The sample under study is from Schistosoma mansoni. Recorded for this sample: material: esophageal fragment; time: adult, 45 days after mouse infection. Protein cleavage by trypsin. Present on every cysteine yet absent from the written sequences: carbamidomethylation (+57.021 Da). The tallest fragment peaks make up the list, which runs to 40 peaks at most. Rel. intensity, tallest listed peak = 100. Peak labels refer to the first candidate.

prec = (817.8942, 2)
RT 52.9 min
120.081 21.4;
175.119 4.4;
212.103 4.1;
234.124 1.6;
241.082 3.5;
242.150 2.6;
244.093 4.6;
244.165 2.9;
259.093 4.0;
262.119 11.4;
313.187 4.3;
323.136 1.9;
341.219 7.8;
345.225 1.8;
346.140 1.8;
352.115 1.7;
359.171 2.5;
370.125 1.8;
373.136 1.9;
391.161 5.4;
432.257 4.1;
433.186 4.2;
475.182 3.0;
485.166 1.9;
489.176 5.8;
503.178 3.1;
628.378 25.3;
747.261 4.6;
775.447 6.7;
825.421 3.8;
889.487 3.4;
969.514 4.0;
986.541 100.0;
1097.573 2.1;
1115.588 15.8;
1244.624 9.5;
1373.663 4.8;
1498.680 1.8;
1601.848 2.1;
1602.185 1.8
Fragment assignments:
175.119: y1 +R
345.225: y3 +GL
432.257: y4 +S
628.378: y6 +PV
775.447: y7 +F
889.487: y8 +N
986.541: y9 +P
1115.588: y10 +E
1244.624: y11 +E
1373.663: y12 +E
262.119: b2 +FN
391.161: b3 +E
969.514: y9-NH3
1097.573: y10-H2O
503.178: b4-NH3
234.124: a2
212.103: int(PN)
241.082: int(EE-H2O)
244.093: int(NE)
259.093: int(EE)
359.171: int(PNF)
373.136: int(NEE)
120.081: imm F
Sequence: FNEEEPNFPVSGLR (0.99)
Mods: none
Monoisotopic mass: 1633.7736 Da
Precursor error: +0.1 ppm
Bond coverage: 10 of 13
Order taken from the database: F1-N2, P9-V10, G12-L13